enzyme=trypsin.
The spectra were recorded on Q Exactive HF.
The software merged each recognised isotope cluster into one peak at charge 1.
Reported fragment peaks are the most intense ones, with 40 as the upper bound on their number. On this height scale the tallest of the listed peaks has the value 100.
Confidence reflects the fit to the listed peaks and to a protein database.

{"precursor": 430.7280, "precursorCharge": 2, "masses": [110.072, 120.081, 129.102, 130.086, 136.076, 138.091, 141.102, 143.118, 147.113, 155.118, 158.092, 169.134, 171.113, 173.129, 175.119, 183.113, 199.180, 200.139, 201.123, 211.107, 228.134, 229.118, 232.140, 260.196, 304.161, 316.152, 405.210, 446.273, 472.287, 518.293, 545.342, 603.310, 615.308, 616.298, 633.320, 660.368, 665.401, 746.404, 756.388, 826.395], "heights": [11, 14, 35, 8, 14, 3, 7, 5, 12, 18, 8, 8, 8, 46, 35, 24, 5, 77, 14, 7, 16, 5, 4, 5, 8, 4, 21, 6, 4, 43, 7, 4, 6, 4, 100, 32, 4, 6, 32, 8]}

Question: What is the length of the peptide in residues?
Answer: Length: 7 residues.

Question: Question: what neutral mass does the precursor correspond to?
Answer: Using (m/z − 1.00728) × 2, the mass is 859.441 Da.

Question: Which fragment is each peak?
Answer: 175.119 (y1); 304.161 (y2); 405.210 (y3); 518.293 (y4); 633.320 (y5); 746.404 (y6); 228.134 (b2); 158.092 (y1-NH3); 615.308 (y5-H2O); 616.298 (y5-NH3); 211.107 (b2-NH3); 200.139 (a2); 201.123 (int. LD-CO); 229.118 (int. LD)

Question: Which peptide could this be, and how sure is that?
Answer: NLDLTER
Assignment confidence: 0.99
Lower-ranked matches: none found

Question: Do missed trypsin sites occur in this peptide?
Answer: The peptide contains none.

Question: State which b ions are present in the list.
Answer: b2.

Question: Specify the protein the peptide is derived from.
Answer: Rubisco accumulation factor 1 C-terminal domain-containing protein (LOC100844485, I1I4C8), residues 103 to 109.

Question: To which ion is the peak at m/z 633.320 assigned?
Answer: m/z 633.320 is labelled y5, which refers to the last 5 residues (DLTER), charge 1+.